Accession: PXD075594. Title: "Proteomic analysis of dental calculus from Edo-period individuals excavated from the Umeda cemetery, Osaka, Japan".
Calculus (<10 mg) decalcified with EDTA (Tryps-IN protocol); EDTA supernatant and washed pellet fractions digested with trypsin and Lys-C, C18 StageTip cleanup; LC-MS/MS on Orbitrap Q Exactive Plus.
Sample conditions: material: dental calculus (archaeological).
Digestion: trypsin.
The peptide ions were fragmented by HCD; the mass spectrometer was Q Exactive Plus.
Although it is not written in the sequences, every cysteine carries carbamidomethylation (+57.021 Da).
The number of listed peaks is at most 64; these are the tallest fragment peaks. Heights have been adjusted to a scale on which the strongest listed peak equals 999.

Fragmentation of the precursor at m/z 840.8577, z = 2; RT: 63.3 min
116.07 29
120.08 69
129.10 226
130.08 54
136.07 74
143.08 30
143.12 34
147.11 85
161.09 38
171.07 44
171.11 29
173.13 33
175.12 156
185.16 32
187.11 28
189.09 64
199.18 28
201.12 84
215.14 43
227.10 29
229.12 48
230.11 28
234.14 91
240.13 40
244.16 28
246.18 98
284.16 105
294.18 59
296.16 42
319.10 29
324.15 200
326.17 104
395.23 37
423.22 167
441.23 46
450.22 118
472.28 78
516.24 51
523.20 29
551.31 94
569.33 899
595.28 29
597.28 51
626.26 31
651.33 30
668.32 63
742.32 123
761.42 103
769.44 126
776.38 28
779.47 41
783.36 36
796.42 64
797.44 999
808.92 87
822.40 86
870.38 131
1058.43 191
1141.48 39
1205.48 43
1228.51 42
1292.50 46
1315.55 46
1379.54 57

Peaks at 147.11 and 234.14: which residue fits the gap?
The distance between the peaks is 87.03, which fits the residue mass of serine (S), 87.03.

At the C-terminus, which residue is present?
Lysine, i.e. K.

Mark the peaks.
m/z 147.11: y1
m/z 234.14: y2
m/z 450.22: y4
m/z 597.28: y5
m/z 668.32: y6
m/z 870.38: y8
m/z 1058.43: y10
m/z 1205.48: y11
m/z 1292.50: y12
m/z 1379.54: y13
m/z 189.09: b2
m/z 129.10: y1-18
m/z 130.08: y1-17
m/z 1141.48: y11-64
m/z 1228.51: y12-64
m/z 171.07: b2-18
m/z 284.16: b3-18
m/z 161.09: a2
m/z 120.08: Imm-F

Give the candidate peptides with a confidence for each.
{"STLSSM(ox)GMSDAFSQ(deam)SK": "95%"}

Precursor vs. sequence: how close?
The calculated m/z comes out at 840.8582, for an error of -0.6 ppm.

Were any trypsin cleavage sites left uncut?
No missed cleavages.

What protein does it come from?
Serpin B10 (SERPINB10, P48595), residues 304 to 319.

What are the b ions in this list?
b2.